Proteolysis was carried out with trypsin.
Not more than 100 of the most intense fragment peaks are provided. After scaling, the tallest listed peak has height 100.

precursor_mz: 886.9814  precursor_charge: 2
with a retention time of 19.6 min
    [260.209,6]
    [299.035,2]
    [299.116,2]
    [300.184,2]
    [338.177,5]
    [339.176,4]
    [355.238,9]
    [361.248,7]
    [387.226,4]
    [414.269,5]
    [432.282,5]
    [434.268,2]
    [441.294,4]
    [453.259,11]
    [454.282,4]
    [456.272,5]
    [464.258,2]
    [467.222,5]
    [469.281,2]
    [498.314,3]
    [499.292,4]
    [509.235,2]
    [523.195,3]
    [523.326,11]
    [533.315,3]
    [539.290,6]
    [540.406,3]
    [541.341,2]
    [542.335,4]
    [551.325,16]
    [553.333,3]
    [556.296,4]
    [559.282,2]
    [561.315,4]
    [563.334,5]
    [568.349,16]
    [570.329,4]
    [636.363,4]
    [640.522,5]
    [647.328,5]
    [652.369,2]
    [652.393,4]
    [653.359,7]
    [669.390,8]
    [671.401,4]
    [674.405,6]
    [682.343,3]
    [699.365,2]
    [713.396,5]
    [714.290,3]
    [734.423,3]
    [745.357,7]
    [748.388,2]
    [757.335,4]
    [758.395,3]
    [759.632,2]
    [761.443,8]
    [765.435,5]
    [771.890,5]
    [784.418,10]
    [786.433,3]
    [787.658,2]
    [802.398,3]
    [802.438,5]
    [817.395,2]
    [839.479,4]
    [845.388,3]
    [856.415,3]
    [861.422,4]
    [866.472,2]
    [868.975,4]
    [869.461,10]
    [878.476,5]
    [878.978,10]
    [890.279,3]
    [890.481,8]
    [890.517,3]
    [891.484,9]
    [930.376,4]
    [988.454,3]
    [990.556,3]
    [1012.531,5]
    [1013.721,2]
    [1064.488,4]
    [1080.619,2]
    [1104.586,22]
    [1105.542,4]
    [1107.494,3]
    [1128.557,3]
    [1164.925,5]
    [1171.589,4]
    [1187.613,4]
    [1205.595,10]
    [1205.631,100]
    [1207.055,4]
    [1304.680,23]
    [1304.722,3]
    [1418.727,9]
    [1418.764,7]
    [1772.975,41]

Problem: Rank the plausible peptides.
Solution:
- GLALNVTDVESIEATLK, probability 0.99

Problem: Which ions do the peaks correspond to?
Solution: 1205.631 = y11 | 1772.975 = parent | 1304.680 = y12 | 1104.586 = y10 | 568.349 = b6 | 551.325 = b6-NH3 | 878.978 = parent-NH3 2+ M+1 | 784.418 = b8 | 1418.727 = y13 | 355.238 = b4 | 761.443 = y7 | 669.390 = b7 | 890.481 = y8 | 361.248 = y3 | 674.405 = y6 | 432.282 = y4 | 878.476 = parent-NH3 2+ | 1012.531 = b10 | 414.269 = y4-H2O | 561.315 = y5 | 1187.613 = y11-H2O | 469.281 = b5 | 866.472 = b9-NH3 | 652.369 = b7-NH3

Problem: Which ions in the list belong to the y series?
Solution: y3, y4, y5, y6, y7, y8, y10, y11, y12 and y13.